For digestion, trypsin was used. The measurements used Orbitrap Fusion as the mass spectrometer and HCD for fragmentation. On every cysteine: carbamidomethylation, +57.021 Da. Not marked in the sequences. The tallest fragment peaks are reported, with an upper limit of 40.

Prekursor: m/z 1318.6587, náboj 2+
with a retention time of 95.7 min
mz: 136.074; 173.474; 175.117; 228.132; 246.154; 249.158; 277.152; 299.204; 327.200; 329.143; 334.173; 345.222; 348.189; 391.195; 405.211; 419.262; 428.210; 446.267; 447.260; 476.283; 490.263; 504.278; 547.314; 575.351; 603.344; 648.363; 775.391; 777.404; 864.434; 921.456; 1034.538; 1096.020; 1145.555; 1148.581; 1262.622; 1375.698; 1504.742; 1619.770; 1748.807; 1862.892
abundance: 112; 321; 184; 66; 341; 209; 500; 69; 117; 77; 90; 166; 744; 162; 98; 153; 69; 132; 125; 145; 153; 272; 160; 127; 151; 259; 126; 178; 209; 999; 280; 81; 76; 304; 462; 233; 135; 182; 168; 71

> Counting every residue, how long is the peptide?
It has 25 residues.

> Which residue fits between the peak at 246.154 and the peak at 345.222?
It works out to 99.068, which fits valine (V) (residue mass 99.068).

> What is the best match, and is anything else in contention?
IYAVGVGDIEDELNNLGSETTTVAR (prob. 0.99)

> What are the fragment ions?
136.07,immonium Y
175.12,y1
228.13,int. LN
246.15,y2
249.16,a2
277.15,b2
327.20,int. AVGV
329.14,int. GVGD
334.17,int. YAV
345.22,y3
348.19,b3
391.20,int. YAVG
419.26,a4
446.27,y4
447.26,b4
476.28,a5
504.28,b5
547.31,y5
575.35,a6
603.34,b6
648.36,y6
775.39,b8
777.40,y7
864.43,y8
921.46,y9
1034.54,y10
1148.58,y11
1262.62,y12
1375.70,y13
1504.74,y14
1619.77,y15
1748.81,y16

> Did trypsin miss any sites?
No, none.

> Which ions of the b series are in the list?
b2, b3, b4, b5, b6 and b8.

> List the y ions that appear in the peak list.
y1, y2, y3, y4, y5, y6, y7, y8, y9, y10, y11, y12, y13, y14, y15 and y16.